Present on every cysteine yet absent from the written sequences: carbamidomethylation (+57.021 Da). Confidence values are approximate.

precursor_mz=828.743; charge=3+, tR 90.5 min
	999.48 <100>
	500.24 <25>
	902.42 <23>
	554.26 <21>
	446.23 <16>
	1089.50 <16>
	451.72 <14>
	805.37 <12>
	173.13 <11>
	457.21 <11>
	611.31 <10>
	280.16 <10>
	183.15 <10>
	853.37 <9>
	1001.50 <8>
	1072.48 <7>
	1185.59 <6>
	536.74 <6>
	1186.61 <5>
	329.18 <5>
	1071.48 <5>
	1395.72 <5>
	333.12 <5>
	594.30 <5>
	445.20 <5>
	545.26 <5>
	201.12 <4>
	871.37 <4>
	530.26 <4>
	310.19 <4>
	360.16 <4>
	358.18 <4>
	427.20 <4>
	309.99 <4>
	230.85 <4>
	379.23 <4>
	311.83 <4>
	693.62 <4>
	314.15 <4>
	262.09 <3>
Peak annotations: a2 at 173.13, b2 at 201.12, NM[+15.9949] internal at 262.09, QAN internal at 314.15, b3 at 329.18, ANM[+15.9949] internal at 333.12, M[+15.9949]PL internal at 358.18, PFD internal at 360.16, y4 at 446.23, y8^2+ at 451.72, PPFD internal at 457.21, y9^2+ at 500.24, b5 at 530.26, PPPFD internal at 554.26, b6-H2O at 611.31, y7 at 805.37, y8 at 902.42, y9 at 999.48, b10-H2O at 1071.48, b10-NH3 at 1072.48, b10 at 1089.50, y11 at 1185.59, y13 at 1395.72
Proposed sequence: SIQNSVQANM[+15.9949]PLSVPPPFDPSDK
How sure: probable, 90%
Modified residues: oxidation on M10
Elemental formula: C108H170N28O37S
Theoretical neutral mass: 2483.2002 Da
Intensity explained: 78%
Bonds covered: 9 of 22
From protein: RNA helicase (RvY_00717-1, A0A1D1UDR6)
Location: 30-52
Organism: Ramazzottius varieornatus
Order not shown by the fragments: S1-I2, N4-S5, V6-M10, P11-L12, S13-V14, P17-D19, P20-K23

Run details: The study's record names Ramazzottius varieornatus and Hypsibius exemplaris. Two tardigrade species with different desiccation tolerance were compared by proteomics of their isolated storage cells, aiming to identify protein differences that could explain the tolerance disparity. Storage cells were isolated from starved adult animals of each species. Sample details: material: storage cells; treatment: starved 48 h. Protease used: trypsin. Instrument: Orbitrap Exploris 480 (fragmentation by HCD).